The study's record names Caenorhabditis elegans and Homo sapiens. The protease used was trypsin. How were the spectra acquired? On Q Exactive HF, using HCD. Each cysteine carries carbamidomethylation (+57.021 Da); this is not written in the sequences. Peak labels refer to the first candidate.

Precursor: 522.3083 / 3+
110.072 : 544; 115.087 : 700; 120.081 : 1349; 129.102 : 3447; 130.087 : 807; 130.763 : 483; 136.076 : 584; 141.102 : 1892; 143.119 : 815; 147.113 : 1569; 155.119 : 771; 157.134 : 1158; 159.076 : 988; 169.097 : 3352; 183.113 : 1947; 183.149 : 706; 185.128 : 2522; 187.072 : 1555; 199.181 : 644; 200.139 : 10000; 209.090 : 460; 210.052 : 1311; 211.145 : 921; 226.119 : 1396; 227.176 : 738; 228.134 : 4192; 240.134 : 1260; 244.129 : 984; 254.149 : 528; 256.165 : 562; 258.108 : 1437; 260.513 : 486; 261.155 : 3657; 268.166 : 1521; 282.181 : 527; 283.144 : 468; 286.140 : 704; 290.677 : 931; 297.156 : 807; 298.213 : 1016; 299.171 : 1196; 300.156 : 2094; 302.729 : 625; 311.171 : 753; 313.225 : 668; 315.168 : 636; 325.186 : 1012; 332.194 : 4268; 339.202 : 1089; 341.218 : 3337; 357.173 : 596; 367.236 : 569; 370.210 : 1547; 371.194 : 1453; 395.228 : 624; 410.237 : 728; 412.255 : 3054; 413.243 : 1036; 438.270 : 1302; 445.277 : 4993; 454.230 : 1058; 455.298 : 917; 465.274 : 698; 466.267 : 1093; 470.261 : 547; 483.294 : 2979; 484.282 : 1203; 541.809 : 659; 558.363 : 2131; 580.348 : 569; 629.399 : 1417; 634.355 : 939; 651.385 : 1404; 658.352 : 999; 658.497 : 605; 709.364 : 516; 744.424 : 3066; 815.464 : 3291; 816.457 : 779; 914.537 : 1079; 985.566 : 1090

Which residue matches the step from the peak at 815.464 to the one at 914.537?
Here the gap is 99.073, a match for valine (V) with its residue mass of 99.068.

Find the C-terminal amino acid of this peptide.
Lysine, written K.

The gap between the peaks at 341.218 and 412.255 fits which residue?
Taking the difference yields 71.037, in agreement with alanine (A), residue mass 71.037.

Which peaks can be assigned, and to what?
  147.113 y1
  261.155 y2
  332.194 y3
  445.277 y4
  558.363 y5
  629.399 y6
  744.424 y7
  815.464 y8
  914.537 y9
  985.566 y10
  541.809 y11 2+
  228.134 b2
  341.218 b3
  412.255 b4
  483.294 b5
  580.348 b6
  651.385 b7
  129.102 y1-H2O
  130.087 y1-NH3
  244.129 y2-NH3
  315.168 y3-NH3
  484.282 y10-H2O 2+
  395.228 b4-NH3
  466.267 b5-NH3
  634.355 b7-NH3
  200.139 a2
  313.225 a3
  455.298 a5
  141.102 internal AP-CO
  157.134 internal LA-CO
  159.076 internal AD-CO
  169.097 internal AP
  185.128 internal LA
  187.072 internal AD
  199.181 internal LL-CO
  227.176 internal LL
  240.134 internal AAP
  256.165 internal LAA
  258.108 internal ADA
  268.166 internal PAV
  286.140 internal VAD
  298.213 internal LLA
  299.171 internal LAN
  300.156 internal DAI
  311.171 internal AAPA
  339.202 internal APAV
  371.194 internal ADAI
  413.243 internal DAIL
  454.230 internal PAVAD

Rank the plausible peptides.
NLLAAPAVADAILANK (confidence 99%)

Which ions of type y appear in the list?
y1, y2, y3, y4, y5, y6, y7, y8, y9, y10 and y11.

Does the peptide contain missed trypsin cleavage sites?
None.

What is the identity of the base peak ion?
m/z 200.139 is identified as a2, representing the first 2 residues (NL), charge 1+, minus CO.

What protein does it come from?
Probable clathrin heavy chain 1 (chc-1, P34574, Caenorhabditis elegans), residues 590 to 605.